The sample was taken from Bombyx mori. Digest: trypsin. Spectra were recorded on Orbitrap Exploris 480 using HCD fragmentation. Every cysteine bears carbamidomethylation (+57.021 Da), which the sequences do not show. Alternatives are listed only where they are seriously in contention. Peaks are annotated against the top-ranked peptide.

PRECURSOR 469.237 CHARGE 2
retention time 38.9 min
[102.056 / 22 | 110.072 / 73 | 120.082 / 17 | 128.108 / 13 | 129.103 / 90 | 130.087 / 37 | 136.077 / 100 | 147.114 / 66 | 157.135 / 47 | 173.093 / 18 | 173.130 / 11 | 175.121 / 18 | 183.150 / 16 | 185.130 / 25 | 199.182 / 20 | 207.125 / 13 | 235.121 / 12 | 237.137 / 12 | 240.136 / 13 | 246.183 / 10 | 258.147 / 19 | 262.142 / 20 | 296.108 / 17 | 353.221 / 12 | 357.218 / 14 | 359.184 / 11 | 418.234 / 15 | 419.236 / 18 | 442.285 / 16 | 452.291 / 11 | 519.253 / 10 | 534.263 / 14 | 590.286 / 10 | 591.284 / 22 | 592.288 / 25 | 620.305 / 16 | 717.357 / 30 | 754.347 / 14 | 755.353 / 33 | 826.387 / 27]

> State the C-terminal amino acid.
Lysine, K.

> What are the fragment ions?
147.114 → y1
262.142 → y2
418.234 → y4
590.286 → y6
185.130 → b2
129.103 → y1-H2O
130.087 → y1-NH3
157.135 → a2
136.077 → imm Y

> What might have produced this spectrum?
IAYGDGVDK
P(correct): 0.99
Alternative assignments: none in contention

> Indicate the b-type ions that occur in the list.
b2.

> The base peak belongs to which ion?
Peak at m/z 136.077, assigned imm Y: the immonium ion of tyrosine.

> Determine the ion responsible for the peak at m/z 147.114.
m/z 147.114 is identified as y1, representing the last residue (K), charge 1+.

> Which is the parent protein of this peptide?
Low molecular mass lipoprotein PBMHPC-23 (P09338), residues 137 to 145 (other genes whose proteins hold it: 3).